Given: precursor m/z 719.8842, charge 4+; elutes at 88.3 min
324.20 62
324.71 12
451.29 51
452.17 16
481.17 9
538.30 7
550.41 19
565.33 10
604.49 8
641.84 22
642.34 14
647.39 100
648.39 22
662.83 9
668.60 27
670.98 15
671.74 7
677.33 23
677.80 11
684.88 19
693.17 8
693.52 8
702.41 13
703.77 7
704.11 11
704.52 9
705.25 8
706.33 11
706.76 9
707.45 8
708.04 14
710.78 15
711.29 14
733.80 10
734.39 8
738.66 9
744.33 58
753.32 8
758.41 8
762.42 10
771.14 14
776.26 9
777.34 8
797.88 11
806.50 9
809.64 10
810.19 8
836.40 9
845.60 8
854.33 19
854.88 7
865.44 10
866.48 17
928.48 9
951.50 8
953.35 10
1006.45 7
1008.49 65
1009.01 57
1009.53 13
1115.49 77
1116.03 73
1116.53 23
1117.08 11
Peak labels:
451.29  y1
550.41  y2
647.39  y3
324.20  y3^2+
762.42  y11^2+
1006.45  y16^2+
753.32  b3
866.48  b4
953.35  b5
733.80  b10^2+
854.33  b12^2+
1115.49  b17^2+
845.60  b12-H2O^2+
641.84  y9^2+ or b8^2+
797.88  b11^2+ or y12^2+
648.39  y3 M+1
First choice: [TMTpro]-M[Oxidation]WDLSSNQAIQIAQHDAPVK[TMTpro] (prob. 99%)
Calculated mass: 2875.5148 Da | Matched intensity: 38% | Bonds covered: 9 of 19

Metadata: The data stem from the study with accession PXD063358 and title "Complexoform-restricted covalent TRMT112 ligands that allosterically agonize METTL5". The sample originates from Homo sapiens. Chemical proteomic (activity-based protein profiling) study of bicyclopyrrolidine acrylamide stereoprobes to find proteins they engage stereoselectively in human cancer cells, leading to a TRMT112 ligand that acts only in the METTL5 complex. These runs are fractions of one TMT multiplex from protein-directed ABPP in Ramos cells pretreated with non-alkyne competitors or DMSO and then with stereomatched alkyne probes. Recorded for this sample: strain: Ramos; material: cells; extract: streptavidin enrichment of probe-labelled proteins (protein-directed ABPP); method: TMT multiplex, MS3, Orbitrap; multiplexed conditions: DMSO or competitors FWG-1A, FWG-1B, FWG-2A, FWG-2B (50 µM, 3 h) followed by alkyne probes FWG-3A, FWG-3B, FWG-4A, FWG-4B (10 µM, 1 h); fraction: 08. Digested with trypsin. Fragmentation | CID. Fragment tolerance: 0.5 m/z.